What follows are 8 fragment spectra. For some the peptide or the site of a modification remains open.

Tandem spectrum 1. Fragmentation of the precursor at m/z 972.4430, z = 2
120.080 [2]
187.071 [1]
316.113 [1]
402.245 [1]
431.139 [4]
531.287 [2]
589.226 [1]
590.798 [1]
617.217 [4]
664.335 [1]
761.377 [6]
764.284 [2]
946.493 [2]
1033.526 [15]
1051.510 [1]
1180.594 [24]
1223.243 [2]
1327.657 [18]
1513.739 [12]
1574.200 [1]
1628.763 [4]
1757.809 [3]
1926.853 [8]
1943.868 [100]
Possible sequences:
- DAEDWFFSK(+57.02)TEELNR (prob. 70%)
Ion assignments:
120.080 imm F
187.071 b2
316.113 b3
402.245 y3
431.139 b4
531.287 y4
589.226 a5
590.798 y9(2+)
617.217 b5
664.335 y10(2+)
761.377 y6
764.284 b6
946.493 y7
1033.526 y8
1180.594 y9
1327.657 y10
1513.739 y11
1628.763 y12
1757.809 y13
1943.868 precursor

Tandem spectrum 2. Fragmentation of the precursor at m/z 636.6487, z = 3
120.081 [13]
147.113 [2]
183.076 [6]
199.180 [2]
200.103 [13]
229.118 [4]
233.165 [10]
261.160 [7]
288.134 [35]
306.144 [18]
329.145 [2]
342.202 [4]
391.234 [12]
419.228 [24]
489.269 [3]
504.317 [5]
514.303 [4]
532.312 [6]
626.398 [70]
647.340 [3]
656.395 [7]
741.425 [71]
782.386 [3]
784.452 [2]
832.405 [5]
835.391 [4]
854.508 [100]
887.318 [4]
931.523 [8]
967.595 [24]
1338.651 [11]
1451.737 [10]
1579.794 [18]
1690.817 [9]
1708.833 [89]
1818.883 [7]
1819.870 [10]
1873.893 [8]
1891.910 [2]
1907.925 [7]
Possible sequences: unknown

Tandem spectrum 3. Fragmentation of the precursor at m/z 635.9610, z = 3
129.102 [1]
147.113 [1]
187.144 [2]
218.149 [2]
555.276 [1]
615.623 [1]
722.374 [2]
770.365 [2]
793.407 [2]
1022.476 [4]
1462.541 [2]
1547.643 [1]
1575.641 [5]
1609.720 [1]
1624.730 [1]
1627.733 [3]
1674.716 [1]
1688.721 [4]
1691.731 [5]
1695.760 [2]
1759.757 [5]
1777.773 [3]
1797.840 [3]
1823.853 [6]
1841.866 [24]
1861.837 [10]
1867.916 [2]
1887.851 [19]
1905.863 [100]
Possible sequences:
- TLNDM(+15.99)RQEYEQLIAK + a calcium ion in place of two protons (+37.947 Da) (site open) (prob. 40%)
Ion assignments:
129.102 y1-18
147.113 y1
187.144 a2
218.149 y2
1547.643 a12
1575.641 b12
1624.730 b13-64
1627.733 y13-64
1674.716 y13-17
1688.721 b13
1691.731 y13
1695.760 b14-64
1759.757 b14
1905.863 precursor

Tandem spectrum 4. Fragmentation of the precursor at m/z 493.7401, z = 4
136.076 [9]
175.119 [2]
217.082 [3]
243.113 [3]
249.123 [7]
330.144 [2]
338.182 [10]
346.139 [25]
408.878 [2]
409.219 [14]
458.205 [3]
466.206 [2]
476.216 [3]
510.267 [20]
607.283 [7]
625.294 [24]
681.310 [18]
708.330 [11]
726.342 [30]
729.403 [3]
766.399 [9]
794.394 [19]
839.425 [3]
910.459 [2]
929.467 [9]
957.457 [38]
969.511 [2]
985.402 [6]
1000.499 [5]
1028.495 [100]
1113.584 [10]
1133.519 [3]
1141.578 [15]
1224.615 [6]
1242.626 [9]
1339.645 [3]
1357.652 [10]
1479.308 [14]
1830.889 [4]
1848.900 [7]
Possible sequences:
- (+57.02)-HEMPPHIYAITDTAYR (prob. 55%)
- HEMPPH(+57.02)IYAITDTAYR (prob. 10%)
- HEM(+57.02)PPHIYAITDTAYR (prob. 5%)
These differ only in where the modification sits.
Ion assignments, taking the likeliest candidate:
136.076 imm Y
175.119 y1
338.182 y2
409.219 y3
510.267 y4
607.283 y5-18
625.294 y5
708.330 y6-18
726.342 y6
839.425 y7
910.459 y8
1133.519 b9

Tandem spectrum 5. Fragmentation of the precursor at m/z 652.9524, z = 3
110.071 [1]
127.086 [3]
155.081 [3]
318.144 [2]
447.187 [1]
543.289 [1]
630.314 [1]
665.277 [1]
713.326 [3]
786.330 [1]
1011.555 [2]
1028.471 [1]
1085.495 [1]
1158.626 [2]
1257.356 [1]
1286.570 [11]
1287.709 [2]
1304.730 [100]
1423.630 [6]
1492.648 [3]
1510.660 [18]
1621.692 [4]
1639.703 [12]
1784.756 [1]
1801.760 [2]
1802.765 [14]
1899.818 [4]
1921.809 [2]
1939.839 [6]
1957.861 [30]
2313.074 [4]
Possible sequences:
- GPYESGSGHSS(+27.99)GLGHQESR (prob. 20%)
- GPYESGSGHS(+27.99)SGLGHQESR (prob. 20%)
These differ only in where the modification sits.
Ion assignments, taking the likeliest candidate:
110.071 imm H
127.086 a2
155.081 b2
318.144 b3
447.187 b4
713.326 y6
1085.495 y10
1423.630 y14
1492.648 y15-18
1510.660 y15
1621.692 y16-18
1639.703 y16
1784.756 y17-18
1802.765 y17
1899.818 y18

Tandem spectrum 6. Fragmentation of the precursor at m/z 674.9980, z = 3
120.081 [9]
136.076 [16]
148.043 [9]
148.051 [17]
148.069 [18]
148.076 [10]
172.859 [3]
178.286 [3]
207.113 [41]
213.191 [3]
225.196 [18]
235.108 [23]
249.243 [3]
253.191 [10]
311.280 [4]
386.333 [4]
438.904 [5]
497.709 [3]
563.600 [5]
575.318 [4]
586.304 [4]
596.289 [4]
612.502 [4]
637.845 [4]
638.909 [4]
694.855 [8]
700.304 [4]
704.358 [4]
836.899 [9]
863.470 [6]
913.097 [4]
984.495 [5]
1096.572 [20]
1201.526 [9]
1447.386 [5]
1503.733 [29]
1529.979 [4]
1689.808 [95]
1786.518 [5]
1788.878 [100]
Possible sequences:
- AYVWDNN(+0.98)KDLVEWLEK (prob. 60%)
- AYVWDN(+0.98)NKDLVEWLEK (prob. 20%)
These differ only in where the modification sits.
Ion assignments, taking the likeliest candidate:
136.076 imm Y
207.113 a2
235.108 b2
575.318 y4
694.855 y11(2+)
704.358 y5
836.899 y13-17(2+)
1503.733 y12
1689.808 y13
1788.878 y14

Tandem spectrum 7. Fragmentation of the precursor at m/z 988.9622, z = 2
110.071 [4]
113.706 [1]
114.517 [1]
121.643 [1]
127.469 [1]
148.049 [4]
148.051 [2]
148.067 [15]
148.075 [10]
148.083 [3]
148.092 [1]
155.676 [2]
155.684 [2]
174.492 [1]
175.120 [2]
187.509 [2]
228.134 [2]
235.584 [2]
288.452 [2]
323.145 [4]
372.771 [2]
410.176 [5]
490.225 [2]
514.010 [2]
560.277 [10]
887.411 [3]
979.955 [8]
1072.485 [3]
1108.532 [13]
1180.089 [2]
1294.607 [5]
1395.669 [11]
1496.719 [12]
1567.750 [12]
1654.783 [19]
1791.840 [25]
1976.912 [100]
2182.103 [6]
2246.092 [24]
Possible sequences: not identified

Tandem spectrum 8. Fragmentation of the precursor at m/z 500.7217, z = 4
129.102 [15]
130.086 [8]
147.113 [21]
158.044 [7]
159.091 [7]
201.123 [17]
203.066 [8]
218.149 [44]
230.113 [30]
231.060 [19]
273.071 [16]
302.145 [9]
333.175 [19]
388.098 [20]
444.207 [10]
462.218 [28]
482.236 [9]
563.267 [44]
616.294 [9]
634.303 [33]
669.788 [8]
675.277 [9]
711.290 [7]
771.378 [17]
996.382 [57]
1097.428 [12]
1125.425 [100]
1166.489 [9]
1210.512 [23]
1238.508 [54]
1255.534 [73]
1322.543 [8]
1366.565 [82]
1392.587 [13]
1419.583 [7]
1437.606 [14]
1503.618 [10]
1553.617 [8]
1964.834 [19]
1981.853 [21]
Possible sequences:
- TQLEELEDELQATEDAK and a calcium ion in place of two protons (+37.947 Da), position not fixed by the fragments (prob. 90%)
Ion assignments:
129.102 y1-18
130.086 y1-17
147.113 y1
201.123 y2-17
218.149 y2
230.113 b2
333.175 y3
444.207 y4-18
462.218 y4
563.267 y5
616.294 y6-18
634.303 y6
996.382 b8
1097.428 a9
1125.425 b9
1210.512 a10
1238.508 b10
1366.565 b11
1419.583 b12-18
1437.606 b12

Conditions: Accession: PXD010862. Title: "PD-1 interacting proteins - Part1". Organism of origin: Mus musculus. The study identifies proteins interacting with the coinhibitory receptor PD-1 in primary mouse CD4+ effector T cells by affinity purification of endogenously Twin-Strep-tagged PD-1 followed by mass spectrometry. Cells from PD-1-OST knock-in mice and from wild-type control mice were left unstimulated or treated with pervanadate for 2, 5 or 15 min, in three independent biological replicates. Enzyme: trypsin. MS/MS acquired on Orbitrap Fusion Lumos. Multiply charged fragments may be listed at their singly charged m/z, since the data were charge-deconvoluted.